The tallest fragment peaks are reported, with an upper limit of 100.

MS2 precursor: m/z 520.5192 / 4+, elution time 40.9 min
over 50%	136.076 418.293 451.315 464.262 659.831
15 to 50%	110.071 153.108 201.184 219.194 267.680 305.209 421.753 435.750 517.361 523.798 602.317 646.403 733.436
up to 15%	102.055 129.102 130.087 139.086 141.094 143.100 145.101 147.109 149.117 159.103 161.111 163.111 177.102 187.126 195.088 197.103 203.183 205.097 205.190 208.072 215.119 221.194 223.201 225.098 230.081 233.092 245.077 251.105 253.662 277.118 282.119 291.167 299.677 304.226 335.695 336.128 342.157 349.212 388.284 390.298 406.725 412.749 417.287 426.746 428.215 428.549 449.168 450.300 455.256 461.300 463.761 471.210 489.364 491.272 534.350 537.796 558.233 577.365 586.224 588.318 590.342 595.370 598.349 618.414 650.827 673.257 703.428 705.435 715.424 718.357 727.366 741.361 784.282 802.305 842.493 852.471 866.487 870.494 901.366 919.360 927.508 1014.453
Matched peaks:
ion	m/z
E immonium	102.055
H immonium	110.071
Y immonium	136.076
int(GF-CO)	177.102
int(HG)	195.088
int(SH-CO)	197.103
int(GF)	205.097
int(SH)	225.098
int(ED)	245.077
y2-CH4SO++	267.680
int(FE)	277.118
int(SHG)	282.119
y2-NH3++	291.167
y2++	299.677
whole tag	305.209
int(HGF)	342.157
a1	390.298
b1	418.293
b5-H2O++	426.746
b5++	435.750
int(GFED)	449.168
y1	451.315
b6-H2O++	455.256
b6++	464.262
a2	489.364
b2	517.361
y2-CH4SO	534.350
b7++	537.796
y2	598.349
b8++	602.317
a3	618.414
b3	646.403
b9-H2O++	650.827
b9++	659.831
a4	705.435
b4-H2O	715.424
b4	733.436
b10++	741.361
a5	842.493
b5	870.494
b6	927.508
Sequence: [+304.2054]-LVESHGFEDYM[+15.9949]K[+304.2054] - 99%
Modified residues: an iTRAQ 8-plex tag on the N-terminus, oxidation on M11 and an iTRAQ 8-plex tag on K12
Monoisotopic mass: 2078.0604 Da
Mass error: -6.1 ppm
Cleavages seen: 11 of 11

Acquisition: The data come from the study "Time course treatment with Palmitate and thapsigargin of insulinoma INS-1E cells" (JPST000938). The sample comes from Rattus rattus. Recorded for this sample: material: INS-1E insulinoma cells; strain: INS-1E. Proteolytic enzyme: trypsin. Tandem mass spectra were obtained on LTQ Orbitrap Velos by means of HCD fragmentation.